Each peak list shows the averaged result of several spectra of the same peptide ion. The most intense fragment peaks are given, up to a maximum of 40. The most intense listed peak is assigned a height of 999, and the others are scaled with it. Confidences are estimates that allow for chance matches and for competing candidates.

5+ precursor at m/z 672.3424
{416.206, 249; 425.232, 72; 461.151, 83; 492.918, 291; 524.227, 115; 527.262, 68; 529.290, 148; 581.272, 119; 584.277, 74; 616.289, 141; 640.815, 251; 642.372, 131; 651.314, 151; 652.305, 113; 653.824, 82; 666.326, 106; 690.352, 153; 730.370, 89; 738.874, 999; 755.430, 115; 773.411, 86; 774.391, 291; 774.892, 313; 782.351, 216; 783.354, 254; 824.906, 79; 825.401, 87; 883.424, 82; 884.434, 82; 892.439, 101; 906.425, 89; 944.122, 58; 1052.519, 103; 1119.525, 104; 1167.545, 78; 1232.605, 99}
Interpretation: TSQVIIMNHPGQIGNGYAPVLDC[Carbamidomethyl]HTSHIAVK
Posterior probability: 90%
Could also be: none
PTMs: carbamidomethylation on C23
Molecular formula: C146H233N43O44S2
Monoisotopic mass: 3356.6758 Da
Intensity explained: 62%
Cleavages seen: 14 of 30
Order taken from the database: T1-V4, N8-Q12, I13-G14, G16-Y17, C23-H24, T25-K31
Identified fragments:
{416.206, 249 b4; 425.232, 72 PVLD internal; 461.151, 83 unknown; 492.918, 291 y13(3+); 524.227, 115 unknown; 527.262, 68 unknown; 529.290, 148 b5; 581.272, 119 unknown; 584.277, 74 y10(2+); 616.289, 141 unknown; 640.815, 251 y11(2+); 642.372, 131 b6; 651.314, 151 unknown; 652.305, 113 unknown; 653.824, 82 b12(2+); 666.326, 106 unknown; 690.352, 153 y12(2+); 730.370, 89 unknown; 738.874, 999 b14(2+); 755.430, 115 y7; 773.411, 86 b7; 774.391, 291 y14(2+); 774.892, 313 y14(2+) 13C; 782.351, 216 unknown; 783.354, 254 unknown; 824.906, 79 unknown; 825.401, 87 unknown; 883.424, 82 unknown; 884.434, 82 y16(2+); 892.439, 101 unknown; 906.425, 89 unknown; 944.122, 58 unknown; 1052.519, 103 y9; 1119.525, 104 unknown; 1167.545, 78 y10; 1232.605, 99 unknown}

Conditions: The biological source of the sample is Zea mays. Fragmentation: CID.